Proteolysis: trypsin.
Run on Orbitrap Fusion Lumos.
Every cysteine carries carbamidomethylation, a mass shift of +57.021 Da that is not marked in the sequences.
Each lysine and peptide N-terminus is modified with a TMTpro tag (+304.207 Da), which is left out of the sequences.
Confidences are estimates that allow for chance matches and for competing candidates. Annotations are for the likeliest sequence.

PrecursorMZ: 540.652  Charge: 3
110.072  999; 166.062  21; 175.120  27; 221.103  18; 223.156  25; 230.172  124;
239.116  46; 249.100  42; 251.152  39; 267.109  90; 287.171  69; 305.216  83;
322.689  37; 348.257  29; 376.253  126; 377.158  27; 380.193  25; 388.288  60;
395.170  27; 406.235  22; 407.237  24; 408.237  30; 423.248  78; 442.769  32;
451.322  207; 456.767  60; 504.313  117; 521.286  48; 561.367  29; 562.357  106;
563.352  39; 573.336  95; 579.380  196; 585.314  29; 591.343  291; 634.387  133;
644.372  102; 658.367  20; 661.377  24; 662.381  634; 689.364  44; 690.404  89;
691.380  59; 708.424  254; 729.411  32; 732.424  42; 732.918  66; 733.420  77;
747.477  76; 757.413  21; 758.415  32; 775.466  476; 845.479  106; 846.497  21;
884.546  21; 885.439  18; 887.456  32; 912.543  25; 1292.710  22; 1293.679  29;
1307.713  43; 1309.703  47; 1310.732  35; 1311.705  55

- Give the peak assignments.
  - y1 +K, 451.322
- y2 +Q, 579.380
- y3 +E, 708.424
- y4 +H, 845.479
- y4^2, 423.248
- b1 +A, 376.253
- b2 +Q, 504.313
- b3 +S, 591.343
- b4 +A, 662.381
- b5 +L, 775.466
- b6^2 +H, 456.767
- b7^2 +E, 521.286
- b8^2 +Q, 585.314
- y2-18, 561.367
- y2-17, 562.357
- b3-18, 573.336
- b4-18, 644.372
- a1, 348.257
- a3, 563.352
- a4, 634.387
- LH-28 internal, 223.156
- HE-28 internal, 239.116
- HE-18 internal, 249.100
- LH internal, 251.152
- HE internal, 267.109
- HEQ-18 internal, 377.158
- LHE internal, 380.193
- HEQ internal, 395.170
- immonium H, 110.072
- whole tag, 305.216

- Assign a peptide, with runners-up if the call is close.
  AQSALHEQK [0.99]

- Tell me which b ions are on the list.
  b1, b2, b3, b4, b5, b6, b7 and b8.